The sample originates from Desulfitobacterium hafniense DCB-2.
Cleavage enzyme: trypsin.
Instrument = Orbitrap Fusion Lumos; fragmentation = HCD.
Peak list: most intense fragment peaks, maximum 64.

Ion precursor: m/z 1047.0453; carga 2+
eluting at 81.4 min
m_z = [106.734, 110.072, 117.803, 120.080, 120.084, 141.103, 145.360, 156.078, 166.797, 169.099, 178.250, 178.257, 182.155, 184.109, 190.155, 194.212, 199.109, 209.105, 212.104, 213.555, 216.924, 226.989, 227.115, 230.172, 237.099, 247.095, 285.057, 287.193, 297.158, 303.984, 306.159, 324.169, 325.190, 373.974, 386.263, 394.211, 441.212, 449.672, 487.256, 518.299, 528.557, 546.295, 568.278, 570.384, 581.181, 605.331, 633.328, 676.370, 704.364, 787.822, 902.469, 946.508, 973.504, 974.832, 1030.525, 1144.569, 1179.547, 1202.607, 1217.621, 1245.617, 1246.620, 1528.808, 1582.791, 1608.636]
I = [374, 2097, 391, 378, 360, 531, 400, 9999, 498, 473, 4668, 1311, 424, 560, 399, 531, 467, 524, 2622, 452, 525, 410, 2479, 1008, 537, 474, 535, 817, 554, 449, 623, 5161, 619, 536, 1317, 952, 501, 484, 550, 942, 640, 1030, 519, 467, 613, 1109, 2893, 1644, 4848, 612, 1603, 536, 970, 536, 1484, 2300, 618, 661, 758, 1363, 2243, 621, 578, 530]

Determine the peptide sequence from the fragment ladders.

Taking the precursor at m/z 1047.0453 with its charge of 2+, we get a neutral mass of 2092.076 Da.

y ions: C-terminus first, starting mass water plus a proton (19.018):
y1 156.078: +137.060 = H
y2 227.115: +71.037 = A
y3 324.169: +97.054 = P
From the last y ion to the intact peptide (MH+): 1768.91 = a gap, left open

b ladder as read from the N-terminus, with a proton (1.007) as the base:
b1 287.193: +286.186 = G with the terminal +229.16
b2 386.263: +99.070 = V
b3 546.295: +160.032 = C(+57.02)
b4 633.328: +87.033 = S
b5 704.364: +71.036 = A
b7 902.469: +198.105 = tentatively P + T, order unknown
b8 973.504: +71.035 = A
b9 1030.525: +57.021 = G
b10 1144.569: +114.044 = N
b11 1245.617: +101.048 = T

b 1245.617 plus y 324.169 differs from the neutral mass plus two protons by 524.30 = a gap, left open

These singly charged ions give only part of the sequence: [TMT6plex]-GVC[Carbamidomethyl]SA[gap 198.105]AGNT[gap 524.30]PAH.

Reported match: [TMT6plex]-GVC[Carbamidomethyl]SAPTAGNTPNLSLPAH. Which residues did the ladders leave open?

PT weighs 198.100, for the gap of 198.105.
PNLSL weighs 524.296, for the gap of 524.30.
The peptide's calculated mass is 2092.057 Da.

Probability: 0.99
Annotated peaks:
156.078: y1
227.115: y2
324.169: y3
287.193: b1
386.263: b2
546.295: b3
633.328: b4
704.364: b5
902.469: b7
973.504: b8
1030.525: b9
1144.569: b10
1245.617: b11
209.105: y2-H2O
306.159: y3-H2O
518.299: a3
605.331: a4
676.370: a5
1217.621: a11
141.103: int. AP-CO
169.099: int. AP
184.109: int. PN-CO
199.109: int. PT
212.104: int. PN
325.190: int. PNL
441.212: int. PTAGN
110.072: immonium H
230.172: intact tag